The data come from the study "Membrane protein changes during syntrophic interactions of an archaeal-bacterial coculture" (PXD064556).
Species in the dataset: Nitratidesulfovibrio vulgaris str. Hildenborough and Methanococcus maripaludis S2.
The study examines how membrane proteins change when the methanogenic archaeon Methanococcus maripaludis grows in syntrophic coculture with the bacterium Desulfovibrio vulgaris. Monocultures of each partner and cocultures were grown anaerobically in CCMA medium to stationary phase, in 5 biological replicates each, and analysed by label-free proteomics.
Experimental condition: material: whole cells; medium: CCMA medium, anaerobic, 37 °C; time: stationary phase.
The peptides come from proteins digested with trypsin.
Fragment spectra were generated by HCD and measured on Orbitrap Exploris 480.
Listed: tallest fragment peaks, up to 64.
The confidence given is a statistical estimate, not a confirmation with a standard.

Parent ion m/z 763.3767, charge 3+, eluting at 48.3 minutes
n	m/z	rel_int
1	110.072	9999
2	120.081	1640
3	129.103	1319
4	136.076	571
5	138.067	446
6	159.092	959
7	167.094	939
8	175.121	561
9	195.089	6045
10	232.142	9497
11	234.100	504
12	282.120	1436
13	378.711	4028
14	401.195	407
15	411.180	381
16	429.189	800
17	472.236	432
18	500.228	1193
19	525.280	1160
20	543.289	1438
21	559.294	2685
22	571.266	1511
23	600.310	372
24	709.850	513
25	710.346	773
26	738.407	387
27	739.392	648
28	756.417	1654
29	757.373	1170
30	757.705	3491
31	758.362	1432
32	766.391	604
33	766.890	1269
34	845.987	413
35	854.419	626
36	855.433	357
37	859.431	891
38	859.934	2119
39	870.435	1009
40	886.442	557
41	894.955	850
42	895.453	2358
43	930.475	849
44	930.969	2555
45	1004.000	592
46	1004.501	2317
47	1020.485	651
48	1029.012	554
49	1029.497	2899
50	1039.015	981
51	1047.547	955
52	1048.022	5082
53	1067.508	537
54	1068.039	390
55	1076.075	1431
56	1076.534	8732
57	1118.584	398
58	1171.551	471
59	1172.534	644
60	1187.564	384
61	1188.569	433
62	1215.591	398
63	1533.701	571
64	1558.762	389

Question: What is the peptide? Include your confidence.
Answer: {"HGSFAAWLWDFVDGRPVDGR": 0.99}

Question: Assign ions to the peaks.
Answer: y1+ = 175.121 | y2+ = 232.142 | y5+ = 543.289 | y7+ = 756.417 | y7++ = 378.711 | y10++ = 559.294 | y12++ = 709.850 | y13++ = 766.391 | y14++ = 859.431 | y15++ = 894.955 | y16++ = 930.475 | y17++ = 1004.000 | b2+ = 195.089 | b3+ = 282.120 | b4+ = 429.189 | b5+ = 500.228 | b6+ = 571.266 | b8+ = 870.435 | b10+ = 1171.551 | y5-H2O+ = 525.280 | y7-H2O+ = 738.407 | y7-NH3+ = 739.392 | y8-NH3+ = 854.419 | y11-NH3+ = 1215.591 | y15-NH3++ = 886.442 | y18-NH3++ = 1039.015 | y19-NH3++ = 1067.508 | b4-H2O+ = 411.180 | b18-NH3++ = 1020.485 | a2+ = 167.094 | a4+ = 401.195 | a5+ = 472.236 | precursor-H2O+++ = 757.373 | precursor-NH3+++ = 757.705 | imm H = 110.072 | imm F = 120.081 | imm W = 159.092 | y12++ isotope = 710.346